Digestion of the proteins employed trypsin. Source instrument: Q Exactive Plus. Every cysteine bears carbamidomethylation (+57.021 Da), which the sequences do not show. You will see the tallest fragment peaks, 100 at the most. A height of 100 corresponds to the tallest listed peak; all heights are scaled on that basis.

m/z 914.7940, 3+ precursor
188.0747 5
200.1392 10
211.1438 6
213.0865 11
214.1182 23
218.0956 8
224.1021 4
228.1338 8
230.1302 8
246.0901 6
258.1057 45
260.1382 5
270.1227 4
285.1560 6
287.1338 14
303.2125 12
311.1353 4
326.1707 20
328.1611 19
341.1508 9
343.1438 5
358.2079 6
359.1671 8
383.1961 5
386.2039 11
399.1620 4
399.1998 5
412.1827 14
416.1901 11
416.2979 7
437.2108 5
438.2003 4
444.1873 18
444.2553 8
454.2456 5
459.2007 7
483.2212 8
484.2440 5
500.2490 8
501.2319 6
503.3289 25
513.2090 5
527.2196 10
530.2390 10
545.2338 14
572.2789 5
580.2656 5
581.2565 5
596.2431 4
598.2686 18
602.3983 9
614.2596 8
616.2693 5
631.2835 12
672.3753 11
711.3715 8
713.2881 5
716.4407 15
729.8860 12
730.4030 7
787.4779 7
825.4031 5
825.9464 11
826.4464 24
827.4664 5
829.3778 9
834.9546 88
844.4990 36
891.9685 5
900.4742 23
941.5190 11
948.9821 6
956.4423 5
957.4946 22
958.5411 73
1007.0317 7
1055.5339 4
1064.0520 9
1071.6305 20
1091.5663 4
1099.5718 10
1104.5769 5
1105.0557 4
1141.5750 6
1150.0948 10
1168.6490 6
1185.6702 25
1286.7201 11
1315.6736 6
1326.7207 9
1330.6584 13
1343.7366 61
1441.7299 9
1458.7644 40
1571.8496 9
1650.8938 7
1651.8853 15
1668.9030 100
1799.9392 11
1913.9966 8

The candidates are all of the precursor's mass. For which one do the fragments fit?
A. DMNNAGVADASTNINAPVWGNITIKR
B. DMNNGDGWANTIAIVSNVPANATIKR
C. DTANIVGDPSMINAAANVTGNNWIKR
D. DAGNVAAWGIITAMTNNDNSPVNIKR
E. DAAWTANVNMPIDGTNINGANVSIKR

Final answer: E, DAAWTANVNMPIDGTNINGANVSIKR. b and y ions matched in the spectrum: 2 for A, 2 for B, 4 for C, 2 for D and 31 for E.

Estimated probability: 0.99
What each peak is: y3-NH3^2 (200.1392); PI internal (211.1438); NV internal (214.1182); NM-CO internal (218.0956); NI internal (228.1338); NM internal (246.0901); b3 (258.1057); ANV internal (285.1560); TAN internal (287.1338); y2 (303.2125); PID internal (326.1707); NVN internal (328.1611); NMP internal (343.1438); TANV internal (386.2039); ANVN internal (399.1998); a4 (416.1901); y3 (416.2979); b4 (444.1873); NVNM internal (459.2007); y4 (503.3289); b5-H2O (527.2196); b5 (545.2338); y5 (602.3983); b6 (616.2693); y13^2 (672.3753); b7-NH3 (713.2881); y6 (716.4407); y14^2 (729.8860); y7 (787.4779); y16-H2O^2 (825.9464); y16-NH3^2 (826.4464); y8-NH3 (827.4664); b8 (829.3778); y16^2 (834.9546); y8 (844.4990); y17-NH3^2 (891.9685); y17^2 (900.4742); y9-NH3 (941.5190); y18-NH3^2 (948.9821); y18^2 (957.4946); y9 (958.5411); y19^2 (1007.0317); y20-NH3^2 (1055.5339); y20^2 (1064.0520); y10 (1071.6305); y21^2 (1099.5718); y22-NH3^2 (1141.5750); y22^2 (1150.0948); y11-NH3 (1168.6490); y11 (1185.6702); y12 (1286.7201); y13-NH3 (1326.7207); y13 (1343.7366); y14-NH3 (1441.7299); y14 (1458.7644); y15 (1571.8496); y16-H2O (1650.8938); y16-NH3 (1651.8853); y16 (1668.9030); y17 (1799.9392); y18 (1913.9966)